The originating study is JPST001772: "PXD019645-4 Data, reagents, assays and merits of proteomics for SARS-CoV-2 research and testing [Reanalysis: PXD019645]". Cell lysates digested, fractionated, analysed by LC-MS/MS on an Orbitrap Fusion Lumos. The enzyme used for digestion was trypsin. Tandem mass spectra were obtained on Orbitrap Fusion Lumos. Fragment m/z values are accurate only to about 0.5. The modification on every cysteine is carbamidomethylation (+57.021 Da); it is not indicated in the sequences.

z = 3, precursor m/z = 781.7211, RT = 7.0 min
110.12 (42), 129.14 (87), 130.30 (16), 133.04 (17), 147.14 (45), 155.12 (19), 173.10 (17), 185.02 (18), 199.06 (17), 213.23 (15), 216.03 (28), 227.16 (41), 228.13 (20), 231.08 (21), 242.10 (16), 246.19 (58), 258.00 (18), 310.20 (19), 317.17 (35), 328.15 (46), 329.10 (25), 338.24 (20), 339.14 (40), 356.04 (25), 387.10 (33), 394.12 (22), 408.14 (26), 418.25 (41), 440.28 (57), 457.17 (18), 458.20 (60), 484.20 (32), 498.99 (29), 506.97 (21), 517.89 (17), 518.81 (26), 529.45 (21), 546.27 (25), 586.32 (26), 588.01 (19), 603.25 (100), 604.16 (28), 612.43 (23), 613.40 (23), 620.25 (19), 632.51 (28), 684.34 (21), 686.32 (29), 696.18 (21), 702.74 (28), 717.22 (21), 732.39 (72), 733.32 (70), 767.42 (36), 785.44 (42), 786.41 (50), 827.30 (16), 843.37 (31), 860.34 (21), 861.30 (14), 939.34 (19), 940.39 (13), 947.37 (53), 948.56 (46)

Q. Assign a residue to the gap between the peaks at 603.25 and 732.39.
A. Observed difference: 129.14. Matching residue: glutamate (E). Residue mass: 129.04.

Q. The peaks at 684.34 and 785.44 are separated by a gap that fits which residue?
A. Measured gap 101.10 versus residue mass 101.05: a match to threonine (T).

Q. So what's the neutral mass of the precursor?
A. 2342.141 Da = 3 × (m/z − 1.00728).

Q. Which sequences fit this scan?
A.
1. VKTEPETPGPSCLSQEGQTAVK | 99%

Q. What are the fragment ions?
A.
129.14  y1-H2O
147.14  y1
246.19  y2
317.17  y3
418.25  y4
440.28  b4-H2O
458.20  b4
518.81  b10²⁺
546.27  y5
586.32  y6-NH3
603.25  y6
604.16  y6 13C
684.34  b6
702.74  y13²⁺
732.39  y7
767.42  b7-H2O
785.44  b7
860.34  y8
861.30  y8 13C
939.34  b9
940.39  b9 13C
947.37  y9